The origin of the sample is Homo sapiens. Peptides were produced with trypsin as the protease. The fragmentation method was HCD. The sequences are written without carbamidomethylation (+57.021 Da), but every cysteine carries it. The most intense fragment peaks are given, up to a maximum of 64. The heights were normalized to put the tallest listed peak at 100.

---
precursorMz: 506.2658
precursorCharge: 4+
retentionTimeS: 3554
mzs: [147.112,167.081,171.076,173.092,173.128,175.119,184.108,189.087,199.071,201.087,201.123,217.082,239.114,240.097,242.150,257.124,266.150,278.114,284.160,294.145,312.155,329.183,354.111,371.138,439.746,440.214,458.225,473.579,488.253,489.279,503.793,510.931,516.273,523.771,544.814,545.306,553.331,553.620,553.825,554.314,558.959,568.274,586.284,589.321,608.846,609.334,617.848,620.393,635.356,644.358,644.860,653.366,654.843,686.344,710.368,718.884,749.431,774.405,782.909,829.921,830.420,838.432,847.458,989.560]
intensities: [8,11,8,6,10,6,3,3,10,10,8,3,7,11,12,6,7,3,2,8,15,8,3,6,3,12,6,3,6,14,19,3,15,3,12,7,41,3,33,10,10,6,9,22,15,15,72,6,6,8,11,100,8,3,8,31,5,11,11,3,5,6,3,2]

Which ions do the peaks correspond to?
147.112 y1 | 620.393 y5 | 749.431 y6 | 503.793 y8++ | 553.331 y9++ | 617.848 y10++ | 653.366 y11++ | 718.884 y12++ | 782.909 y13++ | 217.082 b2 | 458.225 b4 | 586.284 b5 | 989.560 y8-NH3 | 544.814 y9-NH3++ | 608.846 y10-H2O++ | 609.334 y10-NH3++ | 644.358 y11-H2O++ | 644.860 y11-NH3++ | 710.368 y12-NH3++ | 774.405 y13-NH3++ | 838.432 y14-NH3++ | 199.071 b2-H2O | 312.155 b3-H2O | 440.214 b4-H2O | 568.274 b5-H2O | 189.087 a2 | 173.092 AE-CO internal | 173.128 SL-CO internal | 201.087 AE internal | 201.123 SL internal | 242.150 LQ internal | 257.124 QQ internal | 329.183 SLQ internal

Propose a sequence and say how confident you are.
ESLQQMAEVTREGFRLK (0.99)

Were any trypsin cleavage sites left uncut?
Yes, 2: after R11 and R15.